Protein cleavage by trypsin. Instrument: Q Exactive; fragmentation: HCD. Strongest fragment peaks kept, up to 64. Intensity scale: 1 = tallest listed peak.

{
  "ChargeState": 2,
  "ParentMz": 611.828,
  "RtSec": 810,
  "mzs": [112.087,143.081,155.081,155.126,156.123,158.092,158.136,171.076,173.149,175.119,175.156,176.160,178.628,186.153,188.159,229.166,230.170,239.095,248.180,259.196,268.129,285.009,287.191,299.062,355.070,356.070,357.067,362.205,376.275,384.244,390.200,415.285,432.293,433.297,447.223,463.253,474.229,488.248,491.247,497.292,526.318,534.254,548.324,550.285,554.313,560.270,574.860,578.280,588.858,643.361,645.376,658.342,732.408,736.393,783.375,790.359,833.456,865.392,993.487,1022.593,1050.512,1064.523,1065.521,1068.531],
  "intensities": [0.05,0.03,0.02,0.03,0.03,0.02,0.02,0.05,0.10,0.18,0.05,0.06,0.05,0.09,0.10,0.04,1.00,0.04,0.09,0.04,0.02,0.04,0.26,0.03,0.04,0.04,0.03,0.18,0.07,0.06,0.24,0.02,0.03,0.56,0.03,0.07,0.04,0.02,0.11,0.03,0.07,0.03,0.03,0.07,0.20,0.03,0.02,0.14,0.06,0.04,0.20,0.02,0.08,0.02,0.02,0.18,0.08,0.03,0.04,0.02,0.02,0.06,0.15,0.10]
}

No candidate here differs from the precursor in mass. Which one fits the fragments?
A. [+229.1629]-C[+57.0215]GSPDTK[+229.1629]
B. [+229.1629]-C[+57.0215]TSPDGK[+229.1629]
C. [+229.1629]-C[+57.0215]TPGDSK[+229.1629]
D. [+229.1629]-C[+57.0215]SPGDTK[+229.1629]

Option B: [+229.1629]-C[+57.0215]TSPDGK[+229.1629]. The number of matched b and y ions is 5 for A, 10 for B, 5 for C and 3 for D.

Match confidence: near certain
Ion assignments: whole tag at 230.17; a_1 at 362.21; y_1 at 376.28; b_1 at 390.20; y_2-H2O at 415.29; y_2 at 433.30; a_2 at 463.25; b_2 at 491.25; y_3 at 548.32; a_3 at 550.29; b_3-H2O at 560.27; b_3 at 578.28; y_4 at 645.38; y_5 at 732.41; b_5 at 790.36; y_6 at 833.46